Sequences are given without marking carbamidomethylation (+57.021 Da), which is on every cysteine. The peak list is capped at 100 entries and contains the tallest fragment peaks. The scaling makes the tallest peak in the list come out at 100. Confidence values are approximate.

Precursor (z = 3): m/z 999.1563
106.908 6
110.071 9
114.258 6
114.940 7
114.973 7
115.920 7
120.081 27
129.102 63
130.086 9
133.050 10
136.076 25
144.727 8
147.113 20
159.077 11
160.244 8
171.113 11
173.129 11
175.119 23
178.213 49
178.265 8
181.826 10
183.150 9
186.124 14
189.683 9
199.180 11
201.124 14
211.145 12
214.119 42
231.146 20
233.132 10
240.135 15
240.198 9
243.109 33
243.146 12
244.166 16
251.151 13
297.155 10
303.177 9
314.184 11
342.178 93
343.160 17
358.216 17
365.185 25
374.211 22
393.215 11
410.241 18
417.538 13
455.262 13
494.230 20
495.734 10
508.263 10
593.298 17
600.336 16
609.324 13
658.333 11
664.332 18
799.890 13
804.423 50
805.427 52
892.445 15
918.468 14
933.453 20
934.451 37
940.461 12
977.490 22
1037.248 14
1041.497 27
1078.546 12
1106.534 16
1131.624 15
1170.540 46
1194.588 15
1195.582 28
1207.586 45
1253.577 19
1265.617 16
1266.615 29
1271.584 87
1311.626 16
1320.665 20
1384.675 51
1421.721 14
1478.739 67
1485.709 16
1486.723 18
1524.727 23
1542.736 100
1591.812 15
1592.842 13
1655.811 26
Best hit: unassigned
Observed mass: 2994.447 Da

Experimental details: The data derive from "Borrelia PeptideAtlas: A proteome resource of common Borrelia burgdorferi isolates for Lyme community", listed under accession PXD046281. The sample originates from Borreliella burgdorferi. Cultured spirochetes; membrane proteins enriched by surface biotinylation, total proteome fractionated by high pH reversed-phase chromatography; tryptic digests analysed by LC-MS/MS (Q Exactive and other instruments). The sample: run type: fraction series; strain: B31-5A4; extract: total proteome, high pH reversed-phase fractionation; fraction: fraction 14.